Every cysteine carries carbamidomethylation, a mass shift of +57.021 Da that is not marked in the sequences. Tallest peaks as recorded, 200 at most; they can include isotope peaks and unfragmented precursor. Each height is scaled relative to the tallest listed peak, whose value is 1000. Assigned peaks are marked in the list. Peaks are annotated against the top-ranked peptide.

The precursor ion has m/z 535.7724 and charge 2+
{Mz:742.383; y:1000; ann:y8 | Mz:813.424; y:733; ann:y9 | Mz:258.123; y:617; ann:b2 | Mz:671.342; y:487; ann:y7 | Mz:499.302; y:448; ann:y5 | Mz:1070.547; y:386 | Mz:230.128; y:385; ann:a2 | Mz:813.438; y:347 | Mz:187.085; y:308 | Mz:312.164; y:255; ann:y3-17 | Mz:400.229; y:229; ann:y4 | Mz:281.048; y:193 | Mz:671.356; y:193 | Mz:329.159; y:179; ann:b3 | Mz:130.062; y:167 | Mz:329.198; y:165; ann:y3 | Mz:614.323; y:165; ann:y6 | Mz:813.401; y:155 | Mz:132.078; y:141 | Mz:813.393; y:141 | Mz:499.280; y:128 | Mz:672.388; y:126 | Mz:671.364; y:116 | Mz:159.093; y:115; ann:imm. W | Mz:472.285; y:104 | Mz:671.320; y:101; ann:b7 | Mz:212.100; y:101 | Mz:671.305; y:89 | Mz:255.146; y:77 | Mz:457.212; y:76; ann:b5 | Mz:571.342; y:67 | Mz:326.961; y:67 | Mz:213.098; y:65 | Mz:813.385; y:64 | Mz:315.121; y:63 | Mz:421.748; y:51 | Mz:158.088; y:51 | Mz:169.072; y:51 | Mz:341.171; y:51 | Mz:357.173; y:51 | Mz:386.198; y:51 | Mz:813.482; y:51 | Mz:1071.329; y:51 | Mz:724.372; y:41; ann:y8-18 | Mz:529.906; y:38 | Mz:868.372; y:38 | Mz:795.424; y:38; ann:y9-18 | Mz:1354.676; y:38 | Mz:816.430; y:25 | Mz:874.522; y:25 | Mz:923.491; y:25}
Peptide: AWAAGDVAPGR [99%]
Modifications: none; Calculated monoisotopic mass: 1069.5305 Da; Mass error: -0.2 ppm; Intensity explained: 58%; Cleavages seen: 7 of 10; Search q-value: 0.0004; Observed mass: 1069.530 Da; Order not fixed by the main ion series: A1-W2, P9-R11

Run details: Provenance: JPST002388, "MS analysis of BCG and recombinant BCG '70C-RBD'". Conditions of this sample: organism: Mycobacterium bovis BCG; medium: Sauton medium; extract: SDS-PAGE gel band, in-gel trypsin digest. The digesting enzyme was trypsin. Tandem mass spectra were obtained on TripleTOF 5600.